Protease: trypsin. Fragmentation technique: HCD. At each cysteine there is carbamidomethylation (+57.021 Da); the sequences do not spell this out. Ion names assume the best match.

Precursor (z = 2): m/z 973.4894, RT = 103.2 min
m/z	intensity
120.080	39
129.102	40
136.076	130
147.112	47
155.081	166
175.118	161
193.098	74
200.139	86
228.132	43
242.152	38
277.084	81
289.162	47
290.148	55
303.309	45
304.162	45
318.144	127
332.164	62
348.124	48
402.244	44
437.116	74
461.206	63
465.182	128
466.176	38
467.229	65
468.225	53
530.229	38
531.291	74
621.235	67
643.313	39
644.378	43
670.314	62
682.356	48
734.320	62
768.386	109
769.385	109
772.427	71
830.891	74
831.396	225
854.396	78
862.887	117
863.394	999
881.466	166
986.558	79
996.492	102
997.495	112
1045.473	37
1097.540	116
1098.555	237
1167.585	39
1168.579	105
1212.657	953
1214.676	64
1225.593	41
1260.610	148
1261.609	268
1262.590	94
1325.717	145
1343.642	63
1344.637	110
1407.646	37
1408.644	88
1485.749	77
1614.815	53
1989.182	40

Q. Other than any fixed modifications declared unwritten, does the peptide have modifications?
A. Yes, the peptide bears oxidation on M3.

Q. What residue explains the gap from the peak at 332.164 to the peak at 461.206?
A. The residue mass of glutamate (E) is 129.043, which matches the gap of 129.042.

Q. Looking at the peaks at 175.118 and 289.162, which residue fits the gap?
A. Spacing 114.044 -> asparagine (N), residue mass 114.043.

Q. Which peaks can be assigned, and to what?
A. 175.118: y1 | 289.162: y2 | 402.244: y3 | 531.291: y4 | 644.378: y5 | 772.427: y6 | 986.558: y8 | 1212.657: y10 | 1485.749: y12 | 1614.815: y13 | 332.164: b3 | 461.206: b4 | 621.235: b5 | 734.320: b6 | 348.124: int(AM(ox)E) | 437.116: int(M(ox)EC)

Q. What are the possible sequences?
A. {"LAM(ox)ECLPETLQIEINR": "almost certain"}

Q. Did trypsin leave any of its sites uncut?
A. No missed sites.

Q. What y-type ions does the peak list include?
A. y1, y2, y3, y4, y5, y6, y8, y10, y12 and y13.

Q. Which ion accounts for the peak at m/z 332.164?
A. m/z 332.164 is identified as b3, representing the first 3 residues (LAM), charge 1+.